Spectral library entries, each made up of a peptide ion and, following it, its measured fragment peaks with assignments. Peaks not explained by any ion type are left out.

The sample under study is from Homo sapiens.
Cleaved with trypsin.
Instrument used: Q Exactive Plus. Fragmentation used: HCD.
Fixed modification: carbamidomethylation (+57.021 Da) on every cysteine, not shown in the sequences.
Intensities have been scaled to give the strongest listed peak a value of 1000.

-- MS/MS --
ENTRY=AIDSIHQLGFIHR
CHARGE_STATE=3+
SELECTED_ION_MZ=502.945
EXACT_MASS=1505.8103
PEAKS
120.08;268 = Imm-F | 143.12;44 = internal LG-CO | 157.13;1000 = a2 | 158.09;78 = y1-NH3
171.11;27 = internal LG | 173.13;51 = internal SI-CO | 175.07;30 = internal DS-CO | 175.12;471 = y1
183.11;43 = internal SI-H2O | 185.13;148 = b2 | 201.12;56 = internal SI | 203.07;69 = internal DS
229.12;56 = internal ID | 242.15;33 = internal QL | 251.15;84 = internal IH | 266.13;151 = internal HQ
295.15;43 = y2-NH3 | 312.18;98 = y2 | 320.17;28 = internal SIH-H2O | 338.18;39 = internal SIH
374.19;109 = b7-H2O²⁺ | 379.21;40 = internal IHQ | 425.26;60 = y3 | 427.24;29 = y7-NH3²⁺
453.21;145 = internal DSIH | 459.25;40 = b9-H2O²⁺ | 572.33;55 = y4 | 629.35;299 = y5
653.34;39 = y11-NH3²⁺ | 661.85;118 = y11²⁺ | 725.42;30 = y6-NH3 | 742.44;346 = y6
853.47;72 = y7-NH3 | 870.50;365 = y7 | 990.53;32 = y8-NH3 | 1007.56;169 = y8
Chance of being right: 0.99